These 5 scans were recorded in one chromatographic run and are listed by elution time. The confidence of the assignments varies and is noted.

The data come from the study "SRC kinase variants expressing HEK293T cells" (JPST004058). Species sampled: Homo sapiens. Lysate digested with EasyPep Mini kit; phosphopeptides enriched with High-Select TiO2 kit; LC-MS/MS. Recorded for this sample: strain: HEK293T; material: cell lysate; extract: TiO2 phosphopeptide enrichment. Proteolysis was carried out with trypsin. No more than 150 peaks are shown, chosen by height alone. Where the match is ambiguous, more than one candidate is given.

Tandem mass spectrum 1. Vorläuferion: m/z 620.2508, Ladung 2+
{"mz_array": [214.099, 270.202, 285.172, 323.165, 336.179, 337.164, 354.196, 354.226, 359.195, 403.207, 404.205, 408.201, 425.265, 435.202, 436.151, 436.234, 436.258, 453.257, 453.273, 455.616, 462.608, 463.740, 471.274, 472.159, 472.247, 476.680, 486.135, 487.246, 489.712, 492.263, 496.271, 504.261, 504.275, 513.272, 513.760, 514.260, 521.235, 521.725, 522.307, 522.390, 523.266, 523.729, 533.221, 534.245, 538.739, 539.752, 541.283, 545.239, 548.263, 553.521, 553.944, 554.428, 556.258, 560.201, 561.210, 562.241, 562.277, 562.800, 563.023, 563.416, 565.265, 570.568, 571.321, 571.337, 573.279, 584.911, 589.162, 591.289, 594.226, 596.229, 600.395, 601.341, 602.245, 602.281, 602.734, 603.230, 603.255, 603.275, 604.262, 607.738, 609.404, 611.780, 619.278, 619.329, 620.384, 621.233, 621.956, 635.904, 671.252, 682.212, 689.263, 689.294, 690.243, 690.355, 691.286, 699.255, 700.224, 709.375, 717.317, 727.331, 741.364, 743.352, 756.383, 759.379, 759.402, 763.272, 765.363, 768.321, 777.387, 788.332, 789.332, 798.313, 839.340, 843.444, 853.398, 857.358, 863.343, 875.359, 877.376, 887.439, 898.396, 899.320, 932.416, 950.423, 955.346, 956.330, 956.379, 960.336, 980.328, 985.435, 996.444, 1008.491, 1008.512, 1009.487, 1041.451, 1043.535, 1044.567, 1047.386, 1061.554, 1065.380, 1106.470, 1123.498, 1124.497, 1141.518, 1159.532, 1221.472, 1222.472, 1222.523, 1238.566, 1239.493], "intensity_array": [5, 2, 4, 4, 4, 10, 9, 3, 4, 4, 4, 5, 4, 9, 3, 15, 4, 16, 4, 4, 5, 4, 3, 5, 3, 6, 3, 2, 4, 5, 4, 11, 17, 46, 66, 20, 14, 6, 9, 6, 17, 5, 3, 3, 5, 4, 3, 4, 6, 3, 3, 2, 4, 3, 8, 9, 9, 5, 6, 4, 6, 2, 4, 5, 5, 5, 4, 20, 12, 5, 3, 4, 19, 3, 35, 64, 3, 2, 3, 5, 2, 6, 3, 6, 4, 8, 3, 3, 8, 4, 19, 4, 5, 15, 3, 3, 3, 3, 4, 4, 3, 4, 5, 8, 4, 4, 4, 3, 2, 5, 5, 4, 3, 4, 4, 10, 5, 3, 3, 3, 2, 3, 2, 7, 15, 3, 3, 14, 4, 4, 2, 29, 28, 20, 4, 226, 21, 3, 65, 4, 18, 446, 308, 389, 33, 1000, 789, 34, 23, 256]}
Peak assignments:
| m/z | ion |
|---|---|
| 285.17 | b2 |
| 453.26 | b4-H3PO4 |
| 504.26 | y4-H3PO4 |
| 533.22 | b4-H2O |
| 591.29 | y5-H3PO4 |
| 602.25 | y4 |
| 671.25 | y5-H2O |
| 689.26 | y5 |
| 690.36 | y6-H3PO4 |
| 717.32 | b6-H2O |
| 788.33 | y6 |
| 789.33 | y6 iso1 |
| 857.36 | y7-H3PO4 |
| 898.40 | b7 |
| 955.35 | y7 |
| 1047.39 | b8-H2O |
| 1065.38 | b8 |
| 1239.49 | prec |
Assignment: QRS[Phospho]VSPYS[Phospho]R [0.70]; else QRS[Phospho]VS[Phospho]PYSR [0.20]
The site of the modification is ambiguous.

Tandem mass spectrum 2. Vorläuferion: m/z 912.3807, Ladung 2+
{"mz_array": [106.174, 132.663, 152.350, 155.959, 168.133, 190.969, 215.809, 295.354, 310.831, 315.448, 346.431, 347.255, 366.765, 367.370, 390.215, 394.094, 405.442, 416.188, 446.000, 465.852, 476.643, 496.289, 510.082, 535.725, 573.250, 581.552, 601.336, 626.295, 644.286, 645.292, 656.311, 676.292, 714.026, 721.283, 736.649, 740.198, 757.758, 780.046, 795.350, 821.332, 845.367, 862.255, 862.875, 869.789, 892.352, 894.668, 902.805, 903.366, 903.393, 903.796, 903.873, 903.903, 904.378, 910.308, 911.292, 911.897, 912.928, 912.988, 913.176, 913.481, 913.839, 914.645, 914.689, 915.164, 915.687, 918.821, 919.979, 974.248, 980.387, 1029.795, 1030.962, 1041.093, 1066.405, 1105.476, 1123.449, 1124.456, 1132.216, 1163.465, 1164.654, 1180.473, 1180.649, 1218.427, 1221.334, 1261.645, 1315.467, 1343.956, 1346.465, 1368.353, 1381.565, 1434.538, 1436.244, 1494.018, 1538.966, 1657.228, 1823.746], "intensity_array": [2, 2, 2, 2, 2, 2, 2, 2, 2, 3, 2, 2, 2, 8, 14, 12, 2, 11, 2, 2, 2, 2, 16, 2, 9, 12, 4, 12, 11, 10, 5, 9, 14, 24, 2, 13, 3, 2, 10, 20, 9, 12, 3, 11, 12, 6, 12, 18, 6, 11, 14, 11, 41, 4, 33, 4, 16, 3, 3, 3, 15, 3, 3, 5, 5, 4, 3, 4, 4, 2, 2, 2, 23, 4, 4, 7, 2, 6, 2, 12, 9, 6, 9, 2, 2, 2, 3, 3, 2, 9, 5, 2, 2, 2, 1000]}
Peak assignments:
| m/z | ion |
|---|---|
| 390.22 | y4 |
| 573.25 | b6 |
| 644.29 | b7 |
| 845.37 | b10 |
| 892.35 | y8 |
| 903.37 | prec-H2O²⁺ |
| 903.87 | prec-H2O²⁺ iso1 |
| 1066.41 | y10 |
| 1123.45 | y11 |
| 1180.47 | y12 |
| 1434.54 | b15 |
| 1823.75 | prec |
Assignment: SPETGTAGGSSTASY[Phospho]SAGR [0.25]; else SPETGTAGGSSTAS[Phospho]YSAGR [0.15]; else SPETGTAGGSST[Phospho]ASYSAGR [0.10]; else anything else [0.50]
The site of the modification is ambiguous.

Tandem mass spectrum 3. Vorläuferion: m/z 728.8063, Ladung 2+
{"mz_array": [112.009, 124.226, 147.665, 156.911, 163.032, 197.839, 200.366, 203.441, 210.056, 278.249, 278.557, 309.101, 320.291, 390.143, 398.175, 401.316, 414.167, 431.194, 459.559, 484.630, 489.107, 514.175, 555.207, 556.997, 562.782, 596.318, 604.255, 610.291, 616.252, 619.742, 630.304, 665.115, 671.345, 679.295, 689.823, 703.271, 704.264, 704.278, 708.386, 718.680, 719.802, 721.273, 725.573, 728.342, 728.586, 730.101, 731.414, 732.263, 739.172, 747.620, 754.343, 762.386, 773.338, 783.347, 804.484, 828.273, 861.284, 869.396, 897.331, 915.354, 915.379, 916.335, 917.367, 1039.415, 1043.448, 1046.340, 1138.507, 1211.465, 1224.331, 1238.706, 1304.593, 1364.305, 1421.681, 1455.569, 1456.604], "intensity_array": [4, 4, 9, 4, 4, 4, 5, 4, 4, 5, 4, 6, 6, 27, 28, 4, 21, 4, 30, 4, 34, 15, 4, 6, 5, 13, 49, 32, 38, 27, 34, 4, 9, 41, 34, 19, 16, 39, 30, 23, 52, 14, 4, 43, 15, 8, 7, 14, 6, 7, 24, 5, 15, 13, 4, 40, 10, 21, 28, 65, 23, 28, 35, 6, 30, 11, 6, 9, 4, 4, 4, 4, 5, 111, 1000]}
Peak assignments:
| m/z | ion |
|---|---|
| 390.14 | y2 |
| 414.17 | b3 |
| 703.27 | y5 |
| 719.80 | prec-H2O²⁺ |
| 754.34 | b6 |
| 915.35 | y7 |
| 1043.45 | y8 |
| 1456.60 | prec |
Assignment: SYYKPDSPEY[Phospho]K [0.85]; else anything else [0.15]
PTMs: phosphorylation on Y10; Bond coverage: 4 of 10; Order taken from the database: S1-Y3, P5-D6, S7-E9, Y10-K11

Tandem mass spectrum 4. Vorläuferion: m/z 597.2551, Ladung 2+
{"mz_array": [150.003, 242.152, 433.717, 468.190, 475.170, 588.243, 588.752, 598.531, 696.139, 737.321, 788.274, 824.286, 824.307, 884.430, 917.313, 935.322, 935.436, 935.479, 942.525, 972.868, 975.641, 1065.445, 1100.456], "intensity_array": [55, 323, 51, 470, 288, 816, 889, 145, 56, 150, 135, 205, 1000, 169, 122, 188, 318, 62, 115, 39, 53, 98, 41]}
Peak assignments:
| m/z | ion |
|---|---|
| 242.15 | b2 |
| 475.17 | y3 |
| 588.24 | prec-H2O²⁺ |
| 824.31 | y6 |
| 935.32 | y7-NH3 |
| 1065.45 | y8 |
Assignment: QLQSDFY[Phospho]GR [0.99]
PTMs: phosphorylation on Y7; Bond coverage: 4 of 8; Order taken from the database: S4-F6, Y7-R9

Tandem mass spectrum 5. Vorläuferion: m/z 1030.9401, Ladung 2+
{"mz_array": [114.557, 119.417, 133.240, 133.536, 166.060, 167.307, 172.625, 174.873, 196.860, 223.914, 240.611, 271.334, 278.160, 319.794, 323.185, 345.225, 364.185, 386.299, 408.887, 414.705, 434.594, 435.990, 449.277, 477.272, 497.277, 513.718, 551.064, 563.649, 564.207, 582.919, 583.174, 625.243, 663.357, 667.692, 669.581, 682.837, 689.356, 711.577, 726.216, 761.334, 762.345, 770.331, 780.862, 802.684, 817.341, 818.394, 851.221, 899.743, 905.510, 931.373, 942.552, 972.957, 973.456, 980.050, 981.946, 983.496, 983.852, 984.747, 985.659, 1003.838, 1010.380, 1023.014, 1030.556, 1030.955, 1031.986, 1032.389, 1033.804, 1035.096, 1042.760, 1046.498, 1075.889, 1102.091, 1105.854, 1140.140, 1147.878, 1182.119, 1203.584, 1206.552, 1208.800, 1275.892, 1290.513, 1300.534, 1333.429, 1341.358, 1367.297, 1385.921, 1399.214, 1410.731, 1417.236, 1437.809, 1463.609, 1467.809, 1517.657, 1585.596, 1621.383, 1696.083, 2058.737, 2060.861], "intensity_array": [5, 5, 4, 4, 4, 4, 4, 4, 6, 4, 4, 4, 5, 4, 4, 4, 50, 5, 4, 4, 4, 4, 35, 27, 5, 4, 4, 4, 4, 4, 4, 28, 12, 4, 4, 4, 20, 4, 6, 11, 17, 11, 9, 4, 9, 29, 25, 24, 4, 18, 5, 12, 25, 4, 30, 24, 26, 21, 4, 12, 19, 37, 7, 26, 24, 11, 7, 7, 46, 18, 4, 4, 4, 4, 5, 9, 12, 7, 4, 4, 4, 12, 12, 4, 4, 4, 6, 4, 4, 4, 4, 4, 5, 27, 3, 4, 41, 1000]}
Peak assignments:
| m/z | ion |
|---|---|
| 364.19 | b3 |
| 449.28 | a4 |
| 477.27 | b4 |
| 497.28 | y4 |
| 663.36 | y6-H3PO4 |
| 689.36 | b6 |
| 761.33 | y6 |
| 818.39 | b7 |
| 981.95 | prec-H3PO4²⁺ |
| 1046.50 | b9 |
| 1300.53 | b11 |
| 2060.86 | prec |
Assignment: ISYIPDEEVSS[Phospho]PS[Phospho]PPQR [0.70]; else ISYIPDEEVS[Phospho]SPS[Phospho]PPQR [0.20]
The site of the modification is ambiguous.